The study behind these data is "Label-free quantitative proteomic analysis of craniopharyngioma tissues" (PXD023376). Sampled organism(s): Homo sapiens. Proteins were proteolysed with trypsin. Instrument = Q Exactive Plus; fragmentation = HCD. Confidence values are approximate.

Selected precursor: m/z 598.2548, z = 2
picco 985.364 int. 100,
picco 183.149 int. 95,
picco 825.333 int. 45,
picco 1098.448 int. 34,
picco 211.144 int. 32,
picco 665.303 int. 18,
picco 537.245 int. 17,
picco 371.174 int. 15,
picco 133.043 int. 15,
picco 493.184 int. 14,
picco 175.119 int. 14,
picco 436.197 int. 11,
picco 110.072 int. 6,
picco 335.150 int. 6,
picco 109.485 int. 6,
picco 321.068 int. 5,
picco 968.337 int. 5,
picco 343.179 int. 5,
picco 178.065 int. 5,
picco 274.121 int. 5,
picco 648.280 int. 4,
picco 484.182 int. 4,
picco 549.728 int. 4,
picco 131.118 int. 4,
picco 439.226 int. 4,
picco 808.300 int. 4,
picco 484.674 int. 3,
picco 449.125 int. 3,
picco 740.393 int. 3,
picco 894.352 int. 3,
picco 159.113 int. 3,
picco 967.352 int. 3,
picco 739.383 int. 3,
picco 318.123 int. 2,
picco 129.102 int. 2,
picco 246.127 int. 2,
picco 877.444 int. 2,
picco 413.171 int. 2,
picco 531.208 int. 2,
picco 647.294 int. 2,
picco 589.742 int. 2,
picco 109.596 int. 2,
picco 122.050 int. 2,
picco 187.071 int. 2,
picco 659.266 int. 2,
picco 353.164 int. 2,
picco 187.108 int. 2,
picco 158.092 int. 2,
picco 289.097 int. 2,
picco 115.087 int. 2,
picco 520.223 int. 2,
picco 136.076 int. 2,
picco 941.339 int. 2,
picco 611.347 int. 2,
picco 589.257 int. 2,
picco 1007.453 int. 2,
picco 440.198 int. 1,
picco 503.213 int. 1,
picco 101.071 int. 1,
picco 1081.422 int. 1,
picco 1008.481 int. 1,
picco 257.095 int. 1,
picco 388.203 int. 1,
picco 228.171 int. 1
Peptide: PLC[+57.0215]C[+57.0215]QTTC[+57.0215]R
Conf.: 90%
Modifications: carbamidomethylation on C3, carbamidomethylation on C4 and carbamidomethylation on C8
Molecular formula: C45H78N16O16S3
Theoretical neutral mass: 1194.4944 Da
Matched intensity: 88%
Bond coverage: 8 of 8
Precursor neutral mass: 1194.495 Da
Interpreted peaks: immonium Q 101.071, immonium C(cam) 133.043, y(1)-NH3 158.092, y(1) 175.119, a(2) 183.149, b(2) 211.144, int. LC[+57.0215]-CO 246.127, int. LC[+57.0215] 274.121, int. C[+57.0215]Q 289.097, y(2)-NH3 318.123, int. C[+57.0215]C[+57.0215] 321.068, y(2) 335.150, a(3) 343.179, b(3)-H2O 353.164, b(3) 371.174, y(6)^2 413.171, y(3) 436.197, int. C[+57.0215]C[+57.0215]Q 449.125, y(7)-H2O^2 484.182, y(7)-NH3^2 484.674, y(7)^2 493.184, a(4) 503.213, y(4)-NH3 520.223, b(4) 531.208, y(4) 537.245, y(8)^2 549.728, parent-NH3^2 589.742, y(5)-H2O 647.294, y(5)-NH3 648.280, b(5) 659.266, y(5) 665.303, y(6)-NH3 808.300, y(6) 825.333, y(7)-H2O 967.352, y(7)-NH3 968.337, y(7) 985.364, y(8)-NH3 1081.422, y(8) 1098.448